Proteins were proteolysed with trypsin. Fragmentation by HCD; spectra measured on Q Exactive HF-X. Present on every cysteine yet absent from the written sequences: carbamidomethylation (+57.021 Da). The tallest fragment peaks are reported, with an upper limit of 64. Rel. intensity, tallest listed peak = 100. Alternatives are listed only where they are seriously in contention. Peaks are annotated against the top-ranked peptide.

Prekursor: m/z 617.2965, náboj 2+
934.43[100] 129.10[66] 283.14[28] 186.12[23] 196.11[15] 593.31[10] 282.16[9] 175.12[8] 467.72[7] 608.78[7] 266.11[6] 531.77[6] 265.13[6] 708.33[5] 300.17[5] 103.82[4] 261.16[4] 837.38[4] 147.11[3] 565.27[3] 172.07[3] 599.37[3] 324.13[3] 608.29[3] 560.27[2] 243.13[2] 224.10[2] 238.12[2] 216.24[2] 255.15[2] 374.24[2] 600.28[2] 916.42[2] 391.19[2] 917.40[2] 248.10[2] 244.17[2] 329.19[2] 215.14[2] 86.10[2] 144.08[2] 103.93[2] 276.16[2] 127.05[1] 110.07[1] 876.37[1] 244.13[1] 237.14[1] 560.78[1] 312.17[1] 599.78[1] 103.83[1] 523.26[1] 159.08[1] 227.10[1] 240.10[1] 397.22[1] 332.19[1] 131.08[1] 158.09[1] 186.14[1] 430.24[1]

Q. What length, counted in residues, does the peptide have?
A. 11 amino acid residues.

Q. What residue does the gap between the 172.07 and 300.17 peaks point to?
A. The distance between the peaks is 128.10, which fits the residue mass of lysine (K), 128.09.

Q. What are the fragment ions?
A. internal TG-CO (131.08) | a(2) (144.08) | y(1)-NH3 (158.09) | internal TG (159.08) | b(2) (172.07) | y(1) (175.12) | internal GK (186.12) | internal PE (227.10) | y(2)-NH3 (255.15) | b(3)-H2O (282.16) | b(3)-NH3 (283.14) | b(3) (300.17) | y(3)-NH3 (312.17) | y(3) (329.19) | b(4) (397.22) | y(4) (430.24) | y(8)²⁺ (467.72) | y(9)-NH3²⁺ (523.26) | y(9)²⁺ (531.77) | y(5) (593.31) | parent-H2O²⁺ (608.29) | parent-NH3²⁺ (608.78) | y(6) (708.33) | y(7) (837.38) | y(8)-H2O (916.42) | y(8)-NH3 (917.40) | y(8) (934.43)

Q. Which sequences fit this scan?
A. NGKPEDYTGPR (99%)